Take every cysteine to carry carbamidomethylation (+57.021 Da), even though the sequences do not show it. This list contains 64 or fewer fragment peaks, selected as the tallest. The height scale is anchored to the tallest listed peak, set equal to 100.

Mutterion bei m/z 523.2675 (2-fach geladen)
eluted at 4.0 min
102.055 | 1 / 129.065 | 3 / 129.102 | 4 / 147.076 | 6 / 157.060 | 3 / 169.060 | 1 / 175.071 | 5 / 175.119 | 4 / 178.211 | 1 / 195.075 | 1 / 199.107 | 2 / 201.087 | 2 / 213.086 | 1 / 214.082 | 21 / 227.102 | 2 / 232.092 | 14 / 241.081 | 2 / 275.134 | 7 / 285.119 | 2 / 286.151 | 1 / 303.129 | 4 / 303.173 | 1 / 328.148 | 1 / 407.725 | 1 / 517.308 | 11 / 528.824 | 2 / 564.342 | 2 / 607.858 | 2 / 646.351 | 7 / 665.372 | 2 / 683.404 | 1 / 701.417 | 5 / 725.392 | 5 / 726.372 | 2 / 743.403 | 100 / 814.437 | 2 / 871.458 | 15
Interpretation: SSGAPETLQR
Probability: 99%
Mods: none | Molecular formula: C42H72N14O17 | Calculated mass: 1044.5200 Da | Share of listed intensity explained: 89% | Backbone bonds with an ion: 7 of 9 | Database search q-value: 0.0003 | Stretches of unproven order: T7-L8
Labelled peaks:
imm(E): 102.06
internal-GA: 129.07
a2: 147.08
b2-H2O: 157.06
b2: 175.07
y1: 175.12
internal-PE-CO: 199.11
b3-H2O: 214.08
internal-PE: 227.10
b3: 232.09
a4: 275.13
b4-H2O: 285.12
y2-NH3: 286.15
b4: 303.13
y2: 303.17
internal-PET: 328.15
y7++: 407.73
y4: 517.31
y5: 646.35
y6-H2O: 725.39
y6-NH3: 726.37
y6: 743.40
y7: 814.44
y8: 871.46

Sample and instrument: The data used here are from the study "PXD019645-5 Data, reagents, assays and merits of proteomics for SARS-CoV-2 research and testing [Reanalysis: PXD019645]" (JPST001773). Digestion enzyme: trypsin. Mass spectrometer used: Orbitrap Fusion Lumos.